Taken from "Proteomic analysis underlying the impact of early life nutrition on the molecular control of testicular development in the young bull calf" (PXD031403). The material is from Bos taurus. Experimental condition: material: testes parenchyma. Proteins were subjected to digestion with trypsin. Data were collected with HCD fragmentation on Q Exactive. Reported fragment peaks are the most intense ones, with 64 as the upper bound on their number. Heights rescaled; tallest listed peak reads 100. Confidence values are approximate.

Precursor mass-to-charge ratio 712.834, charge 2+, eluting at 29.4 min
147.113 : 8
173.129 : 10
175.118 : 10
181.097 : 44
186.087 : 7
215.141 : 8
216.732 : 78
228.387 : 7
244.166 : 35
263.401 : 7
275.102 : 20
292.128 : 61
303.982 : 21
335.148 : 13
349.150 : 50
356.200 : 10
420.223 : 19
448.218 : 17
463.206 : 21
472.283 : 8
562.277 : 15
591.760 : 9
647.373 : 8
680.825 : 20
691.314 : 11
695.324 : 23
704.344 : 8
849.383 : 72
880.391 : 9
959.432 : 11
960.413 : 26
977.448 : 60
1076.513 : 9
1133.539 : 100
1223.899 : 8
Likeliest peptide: YQGVQGTEVGAC[+57.0215]R - 99%
Molecular formula: C58H93N19O21S | Explained intensity: 62% | Backbone bonds with an ion: 9 of 12 | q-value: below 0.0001 | Organism: Bos taurus | Measured neutral mass: 1423.653 Da | Order not fixed by the main ion series: Y1-Q2, G6-T7, G10-A11
Peaks accounted for:
| m/z | ion |
|---|---|
| 175.118 | y1 |
| 186.087 | int. QG |
| 275.102 | b2-NH3 |
| 292.128 | b2 |
| 335.148 | y2 |
| 349.150 | b3 |
| 420.223 | a4 |
| 448.218 | b4 |
| 463.206 | y4 |
| 562.277 | y5 |
| 691.314 | y6 |
| 849.383 | y8 |
| 959.432 | y9-H2O |
| 960.413 | y9-NH3 |
| 977.448 | y9 |
| 1076.513 | y10 |
| 1133.539 | y11 |